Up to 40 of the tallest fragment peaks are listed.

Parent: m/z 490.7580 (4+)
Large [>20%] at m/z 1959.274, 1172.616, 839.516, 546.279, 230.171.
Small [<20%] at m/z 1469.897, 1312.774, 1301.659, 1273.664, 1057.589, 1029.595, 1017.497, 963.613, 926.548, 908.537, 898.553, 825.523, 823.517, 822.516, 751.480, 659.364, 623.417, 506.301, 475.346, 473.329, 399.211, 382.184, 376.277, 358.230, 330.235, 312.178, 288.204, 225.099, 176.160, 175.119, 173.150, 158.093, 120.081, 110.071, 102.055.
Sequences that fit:
1) (tmt)-HK(tmt)DSMDELFSHR (99%)
Share of listed intensity explained: 55%
Source protein: Microtubule-actin cross-linking factor 1, isoforms 6/7 (MACF1, O94854)
Taxon: Homo sapiens
Observed mass: 1959.003 Da
Ions assigned: 175.119 (y1 +R); 312.178 (y2 +H); 399.211 (y3 +S); 546.279 (y4 +F); 659.364 (y5 +L); 839.516 (b3 +(tmt)-HK(tmt)D); 926.548 (b4 +S); 1057.589 (b5 +M); 1172.616 (b6 +D); 1301.659 (b7 +E); 158.093 (y1-17); 382.184 (y3-17); 908.537 (b4-18); 898.553 (a4); 1029.595 (a5); 1273.664 (a7); 225.099 (int(SH)); 102.055 (imm. E); 110.071 (imm. H); 120.081 (imm. F); 230.171 (whole tag)

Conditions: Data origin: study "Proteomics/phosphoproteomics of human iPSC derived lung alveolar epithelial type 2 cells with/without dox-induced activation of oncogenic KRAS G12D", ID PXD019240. Organism(s): Homo sapiens. Tryptic digestion, TMT 10-plex labelling of eight samples, pooling, basic reversed-phase HPLC into 12 fractions; each fraction analysed directly for proteome and after phosphopeptide enrichment; HCD on Q Exactive HF-X; MaxQuant/Andromeda peak lists. Digest: trypsin. For these measurements the instrument was Q Exactive HF-X. Fragment peaks have been charge-reduced to 1+ wherever their charge could be determined.